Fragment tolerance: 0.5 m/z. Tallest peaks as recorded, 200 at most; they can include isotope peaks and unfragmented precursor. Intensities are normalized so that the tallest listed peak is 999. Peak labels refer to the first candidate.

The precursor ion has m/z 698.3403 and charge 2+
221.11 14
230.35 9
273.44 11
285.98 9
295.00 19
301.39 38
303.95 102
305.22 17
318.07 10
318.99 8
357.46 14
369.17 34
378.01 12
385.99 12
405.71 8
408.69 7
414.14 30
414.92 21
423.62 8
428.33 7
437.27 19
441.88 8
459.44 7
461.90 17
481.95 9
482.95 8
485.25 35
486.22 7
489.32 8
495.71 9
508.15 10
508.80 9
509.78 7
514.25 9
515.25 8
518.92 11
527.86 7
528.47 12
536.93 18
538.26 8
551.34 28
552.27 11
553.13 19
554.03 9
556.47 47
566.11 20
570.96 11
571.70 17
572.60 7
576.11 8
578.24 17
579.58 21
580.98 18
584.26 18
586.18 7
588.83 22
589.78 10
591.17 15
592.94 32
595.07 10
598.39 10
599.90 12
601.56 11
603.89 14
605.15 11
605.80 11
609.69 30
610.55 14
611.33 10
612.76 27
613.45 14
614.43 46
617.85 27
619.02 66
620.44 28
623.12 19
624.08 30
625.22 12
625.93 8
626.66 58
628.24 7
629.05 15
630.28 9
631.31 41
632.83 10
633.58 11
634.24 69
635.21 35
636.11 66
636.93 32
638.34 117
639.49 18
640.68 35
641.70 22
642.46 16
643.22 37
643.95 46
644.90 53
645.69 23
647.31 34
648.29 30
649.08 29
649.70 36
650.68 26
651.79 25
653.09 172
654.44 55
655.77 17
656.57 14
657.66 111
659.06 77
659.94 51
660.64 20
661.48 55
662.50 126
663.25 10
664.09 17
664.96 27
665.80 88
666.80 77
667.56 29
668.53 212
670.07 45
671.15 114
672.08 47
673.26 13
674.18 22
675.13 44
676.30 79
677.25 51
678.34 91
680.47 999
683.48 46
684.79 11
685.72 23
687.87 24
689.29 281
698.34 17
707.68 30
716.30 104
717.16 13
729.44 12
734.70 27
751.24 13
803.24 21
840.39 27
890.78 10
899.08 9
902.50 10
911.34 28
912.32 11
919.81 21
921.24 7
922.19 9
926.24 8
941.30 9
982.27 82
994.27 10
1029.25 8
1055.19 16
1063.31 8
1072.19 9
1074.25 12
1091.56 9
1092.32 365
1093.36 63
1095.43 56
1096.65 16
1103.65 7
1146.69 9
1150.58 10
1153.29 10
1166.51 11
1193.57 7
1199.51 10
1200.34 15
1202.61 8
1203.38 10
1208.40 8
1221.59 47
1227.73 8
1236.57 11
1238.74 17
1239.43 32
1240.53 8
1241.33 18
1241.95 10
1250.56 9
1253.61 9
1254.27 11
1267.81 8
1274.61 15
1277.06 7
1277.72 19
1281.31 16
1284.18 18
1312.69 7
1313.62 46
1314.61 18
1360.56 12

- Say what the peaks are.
  1092.32 (b9), 689.29 (parent-H2O^2), 303.95 (y2), 982.27 (y9), 1093.36 (b9 M+1), 1095.43 (y10), 1221.59 (b10), 643.22 (b5), 485.25 (b3), 414.14 (b2), 911.34 (y8), 803.24 (b6), 912.32 (y8 M+1), 486.22 (b3 M+1)

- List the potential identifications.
  #1 [TMT6plex]-ALAASC[Carbamidomethyl]SSDER [firm]

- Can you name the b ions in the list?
  b2, b3, b5, b6, b9 and b10.

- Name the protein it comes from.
  ATPase histone chaperone YTA7 (YTA7, P40340), residues 466 to 476.